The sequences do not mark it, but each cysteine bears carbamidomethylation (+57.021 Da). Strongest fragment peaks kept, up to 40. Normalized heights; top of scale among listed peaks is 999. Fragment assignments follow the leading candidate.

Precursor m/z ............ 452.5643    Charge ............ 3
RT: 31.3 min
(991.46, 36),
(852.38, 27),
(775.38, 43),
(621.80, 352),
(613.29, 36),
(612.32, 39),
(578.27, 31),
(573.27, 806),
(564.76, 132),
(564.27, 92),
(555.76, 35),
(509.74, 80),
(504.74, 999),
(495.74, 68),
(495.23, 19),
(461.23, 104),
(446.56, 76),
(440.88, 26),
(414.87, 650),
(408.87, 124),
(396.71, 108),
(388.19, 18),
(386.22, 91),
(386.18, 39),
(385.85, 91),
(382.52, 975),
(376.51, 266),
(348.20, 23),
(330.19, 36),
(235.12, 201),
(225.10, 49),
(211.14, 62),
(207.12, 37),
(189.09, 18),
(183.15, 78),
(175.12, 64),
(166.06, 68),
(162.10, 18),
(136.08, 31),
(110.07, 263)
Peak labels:
- 110.07: imm H
- 136.08: imm Y
- 175.12: y1
- 183.15: a2
- 207.12: internal PH-28
- 211.14: b2
- 225.10: internal HS
- 235.12: internal PH
- 330.19: b3-18
- 348.20: b3
- 382.52: y9^3+
- 388.19: y6-17^2+
- 396.71: y6^2+
- 414.87: y10^3+
- 446.56: precursor-18^3+
- 461.23: y7^2+
- 495.74: y8-18^2+
- 504.74: y8^2+
- 564.76: y9-17^2+
- 573.27: y9^2+
- 612.32: y5-17
- 621.80: y10^2+
- 775.38: y6-17
- 991.46: y8-17
Peptide: LPHSEYSRPNR [0.99]
Mods: none; Elemental formula: C58H90N20O18; Cleavages seen: 6 of 10; Protein: WD repeat-containing protein 20 (WDR20, Q8TBZ3); Organism: Homo sapiens; Precursor neutral mass: 1354.671 Da

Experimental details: Origin (species): Homo sapiens. Ion dissociation was performed by HCD.